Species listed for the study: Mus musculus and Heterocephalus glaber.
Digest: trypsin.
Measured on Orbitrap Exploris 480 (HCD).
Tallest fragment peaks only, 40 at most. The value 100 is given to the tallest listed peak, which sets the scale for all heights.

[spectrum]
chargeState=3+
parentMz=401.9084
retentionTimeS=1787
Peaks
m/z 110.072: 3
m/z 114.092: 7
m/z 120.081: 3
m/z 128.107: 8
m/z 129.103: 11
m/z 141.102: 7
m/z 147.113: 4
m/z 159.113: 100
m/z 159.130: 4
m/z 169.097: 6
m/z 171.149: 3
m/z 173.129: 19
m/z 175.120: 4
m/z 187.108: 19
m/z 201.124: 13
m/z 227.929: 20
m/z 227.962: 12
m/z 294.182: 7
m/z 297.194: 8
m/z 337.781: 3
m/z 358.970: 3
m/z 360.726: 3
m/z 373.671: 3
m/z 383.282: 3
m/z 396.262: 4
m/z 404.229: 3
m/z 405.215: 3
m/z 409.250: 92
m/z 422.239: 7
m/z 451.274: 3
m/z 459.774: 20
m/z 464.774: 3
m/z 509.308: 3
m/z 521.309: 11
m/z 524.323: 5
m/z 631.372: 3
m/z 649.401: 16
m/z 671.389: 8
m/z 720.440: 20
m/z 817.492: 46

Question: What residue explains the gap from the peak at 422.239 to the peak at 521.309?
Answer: Delta = 99.070; match: valine (V) (residue mass 99.068).

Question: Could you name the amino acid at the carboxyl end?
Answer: It is lysine (K).

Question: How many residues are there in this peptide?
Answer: 11 residues long.

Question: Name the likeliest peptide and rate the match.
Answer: SVVTPAKVQFK
Estimated confidence: very strong, 99%

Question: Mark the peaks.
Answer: imm(F) = 120.081, y1-H2O = 129.103, y1 = 147.113, a2 = 159.113, b2-H2O = 169.097, int(VT-CO) = 173.129, b2 = 187.108, int(VT) = 201.124, y2 = 294.182, int(PAK) = 297.194, y6²⁺ = 360.726, int(PAKV) = 396.262, y3-H2O = 404.229, y3-NH3 = 405.215, y7²⁺ = 409.250, y3 = 422.239, y8²⁺ = 459.774, y9²⁺ = 509.308, y4 = 521.309, int(PAKVQ) = 524.323, y5 = 649.401, int(PAKVQF) = 671.389, y6 = 720.440, y7 = 817.492

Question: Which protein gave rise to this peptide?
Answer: palmitoyl-protein hydrolase (LYPLA2, G5BHY2, Heterocephalus glaber), residues 193 to 203.

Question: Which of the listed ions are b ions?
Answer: b2.